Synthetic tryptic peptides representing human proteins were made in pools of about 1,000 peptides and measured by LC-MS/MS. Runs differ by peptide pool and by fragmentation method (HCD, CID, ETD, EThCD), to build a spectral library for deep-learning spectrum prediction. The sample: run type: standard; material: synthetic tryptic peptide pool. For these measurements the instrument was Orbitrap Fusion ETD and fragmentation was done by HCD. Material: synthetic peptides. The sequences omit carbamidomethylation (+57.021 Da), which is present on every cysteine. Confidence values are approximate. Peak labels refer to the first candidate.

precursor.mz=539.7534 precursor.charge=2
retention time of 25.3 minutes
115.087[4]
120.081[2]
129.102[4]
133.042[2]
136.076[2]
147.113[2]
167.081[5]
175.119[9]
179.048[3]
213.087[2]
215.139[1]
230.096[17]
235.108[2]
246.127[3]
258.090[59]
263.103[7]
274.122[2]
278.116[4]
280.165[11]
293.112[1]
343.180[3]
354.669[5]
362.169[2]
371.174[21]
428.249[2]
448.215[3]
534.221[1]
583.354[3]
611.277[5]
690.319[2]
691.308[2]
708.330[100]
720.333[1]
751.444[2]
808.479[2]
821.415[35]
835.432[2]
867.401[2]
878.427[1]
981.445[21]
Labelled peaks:
mz,ion
175.119,y1 +R
448.215,y4 +SAD
611.277,y5 +Y
708.330,y6 +P
354.669,y6^2
821.415,y7 +L
981.445,y8 +C
258.090,b2 +PC
371.174,b3 +L
690.319,y6-H2O
691.308,y6-NH3
230.096,a2
343.180,a3
246.127,internal CL-CO
274.122,internal CL
534.221,internal PYSAD
133.042,C(cam) immonium
136.076,Y immonium
Peptide matches: {"PCLPYSADR": 0.99}
Error: +0.8 ppm
Explained intensity: 82%
Cleavages seen: 6 of 8
Precursor neutral mass: 1077.492 Da
Peptide ends: one end was not made by the enzyme
Order taken from the database: S6-D8